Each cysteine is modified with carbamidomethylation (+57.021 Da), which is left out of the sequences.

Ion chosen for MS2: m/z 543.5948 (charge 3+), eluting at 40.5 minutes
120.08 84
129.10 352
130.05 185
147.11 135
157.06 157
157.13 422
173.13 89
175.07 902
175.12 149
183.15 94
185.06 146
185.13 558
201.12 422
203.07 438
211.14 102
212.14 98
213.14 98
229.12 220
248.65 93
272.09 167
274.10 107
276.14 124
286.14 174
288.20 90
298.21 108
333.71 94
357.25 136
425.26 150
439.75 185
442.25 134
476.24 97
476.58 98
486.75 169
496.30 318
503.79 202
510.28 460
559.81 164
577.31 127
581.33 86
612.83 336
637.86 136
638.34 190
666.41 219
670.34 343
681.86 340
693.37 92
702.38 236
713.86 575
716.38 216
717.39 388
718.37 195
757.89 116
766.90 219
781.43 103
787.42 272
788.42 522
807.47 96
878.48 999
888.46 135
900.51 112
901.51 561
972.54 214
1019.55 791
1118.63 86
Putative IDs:
* DSSDAM[Oxidation]KPDGIAHIR 99%
PTMs: oxidation on M6 | Share of listed intensity explained: 44% | Cleavages seen: 12 of 14 | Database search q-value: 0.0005 | Precursor neutral mass: 1627.763 Da
Peak annotations: y8 = 878.48; a2 = 175.07; y13 2+ = 713.86; b2 = 203.07; y12 2+ = 670.34; y13-CH4SO 2+ = 681.86; y11 2+ = 612.83; y4 = 496.30; y6 = 666.41; y9 2+ = 503.79; y12-CH4SO 2+ = 638.34; y8 2+ = 439.75; int. DGI = 286.14; b3-H2O = 272.09; y3 = 425.26; y1 = 175.12; b2-H2O = 185.06; y10 2+ = 577.31; int. SDA = 274.10; y7 = 781.43; y3 2+ = 213.14; y13 3+ isotope = 476.58; y13 3+ = 476.24; y6 2+ = 333.71; y4 2+ = 248.65; y2 = 288.20

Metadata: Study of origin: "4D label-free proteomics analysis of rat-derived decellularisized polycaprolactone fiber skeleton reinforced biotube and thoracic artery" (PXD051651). Source organism: Rattus norvegicus. Protease: trypsin. Acquisition: HCD on Orbitrap Fusion.